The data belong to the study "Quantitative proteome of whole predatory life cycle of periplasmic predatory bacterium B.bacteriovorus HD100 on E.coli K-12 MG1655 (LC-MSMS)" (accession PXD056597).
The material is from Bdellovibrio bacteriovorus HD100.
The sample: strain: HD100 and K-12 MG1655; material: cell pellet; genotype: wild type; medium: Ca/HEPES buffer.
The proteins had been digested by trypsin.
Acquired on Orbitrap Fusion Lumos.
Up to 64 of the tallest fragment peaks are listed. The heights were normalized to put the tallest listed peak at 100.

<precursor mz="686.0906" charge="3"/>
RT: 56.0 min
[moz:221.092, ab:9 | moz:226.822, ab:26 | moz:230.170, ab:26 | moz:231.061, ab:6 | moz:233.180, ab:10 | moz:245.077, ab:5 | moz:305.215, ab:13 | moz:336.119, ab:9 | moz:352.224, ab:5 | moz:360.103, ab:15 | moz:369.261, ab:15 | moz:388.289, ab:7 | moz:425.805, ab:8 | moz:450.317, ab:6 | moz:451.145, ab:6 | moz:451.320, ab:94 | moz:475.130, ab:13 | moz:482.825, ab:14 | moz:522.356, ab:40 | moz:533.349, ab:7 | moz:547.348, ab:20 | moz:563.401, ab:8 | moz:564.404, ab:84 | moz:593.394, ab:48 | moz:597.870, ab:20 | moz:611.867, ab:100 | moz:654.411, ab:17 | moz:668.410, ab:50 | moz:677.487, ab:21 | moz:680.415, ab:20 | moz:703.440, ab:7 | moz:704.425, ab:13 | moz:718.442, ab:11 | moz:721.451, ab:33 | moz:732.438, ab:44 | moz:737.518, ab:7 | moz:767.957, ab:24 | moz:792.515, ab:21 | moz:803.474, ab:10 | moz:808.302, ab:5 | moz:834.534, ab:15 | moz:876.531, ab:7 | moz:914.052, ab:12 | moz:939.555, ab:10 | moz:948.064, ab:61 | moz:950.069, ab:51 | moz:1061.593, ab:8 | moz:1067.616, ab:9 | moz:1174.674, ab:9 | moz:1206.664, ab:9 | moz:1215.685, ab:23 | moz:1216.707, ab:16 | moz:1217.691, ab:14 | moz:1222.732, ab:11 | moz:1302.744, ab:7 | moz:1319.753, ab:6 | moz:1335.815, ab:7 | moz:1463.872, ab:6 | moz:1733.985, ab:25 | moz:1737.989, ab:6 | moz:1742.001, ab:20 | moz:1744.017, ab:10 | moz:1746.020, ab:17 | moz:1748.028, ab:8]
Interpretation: [TMTpro]-K[TMTpro]INEEIQAAK[TMTpro], probability 0.99
Error: -0.5 ppm
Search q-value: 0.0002
Protein: Methionine--tRNA ligase (metG, Q6MMA3)
Protein positions: 545-554
Taxon: Bdellovibrio bacteriovorus
Peaks accounted for:
[moz:221.092, ab:9, annotation:? | moz:226.822, ab:26, annotation:? | moz:230.170, ab:26, annotation:? | moz:231.061, ab:6, annotation:? | moz:233.180, ab:10, annotation:? | moz:245.077, ab:5, annotation:? | moz:305.215, ab:13, annotation:intact tag | moz:336.119, ab:9, annotation:? | moz:352.224, ab:5, annotation:? | moz:360.103, ab:15, annotation:? | moz:369.261, ab:15, annotation:b1^2+ | moz:388.289, ab:7, annotation:? | moz:425.805, ab:8, annotation:b2^2+ | moz:450.317, ab:6, annotation:? | moz:451.145, ab:6, annotation:? | moz:451.320, ab:94, annotation:y1 | moz:475.130, ab:13, annotation:? | moz:482.825, ab:14, annotation:b3^2+ | moz:522.356, ab:40, annotation:y2 | moz:533.349, ab:7, annotation:? | moz:547.348, ab:20, annotation:b4^2+ | moz:563.401, ab:8, annotation:? | moz:564.404, ab:84, annotation:? | moz:593.394, ab:48, annotation:y3 | moz:597.870, ab:20, annotation:? | moz:611.867, ab:100, annotation:b5^2+ | moz:654.411, ab:17, annotation:? | moz:668.410, ab:50, annotation:b6^2+ | moz:677.487, ab:21, annotation:? | moz:680.415, ab:20, annotation:precursor-NH3^3+ | moz:703.440, ab:7, annotation:y4-H2O | moz:704.425, ab:13, annotation:y4-NH3 | moz:718.442, ab:11, annotation:? | moz:721.451, ab:33, annotation:y4 | moz:732.438, ab:44, annotation:b7^2+ | moz:737.518, ab:7, annotation:b1 | moz:767.957, ab:24, annotation:b8^2+ | moz:792.515, ab:21, annotation:? | moz:803.474, ab:10, annotation:b9^2+ | moz:808.302, ab:5, annotation:? | moz:834.534, ab:15, annotation:y5 | moz:876.531, ab:7, annotation:? | moz:914.052, ab:12, annotation:? | moz:939.555, ab:10, annotation:? | moz:948.064, ab:61, annotation:? | moz:950.069, ab:51, annotation:? | moz:1061.593, ab:8, annotation:? | moz:1067.616, ab:9, annotation:? | moz:1174.674, ab:9, annotation:? | moz:1206.664, ab:9, annotation:y8 | moz:1215.685, ab:23, annotation:? | moz:1216.707, ab:16, annotation:? | moz:1217.691, ab:14, annotation:? | moz:1222.732, ab:11, annotation:b5 | moz:1302.744, ab:7, annotation:? | moz:1319.753, ab:6, annotation:y9 | moz:1335.815, ab:7, annotation:b6 | moz:1463.872, ab:6, annotation:b7 | moz:1733.985, ab:25, annotation:? | moz:1737.989, ab:6, annotation:? | moz:1742.001, ab:20, annotation:? | moz:1744.017, ab:10, annotation:? | moz:1746.020, ab:17, annotation:? | moz:1748.028, ab:8, annotation:?]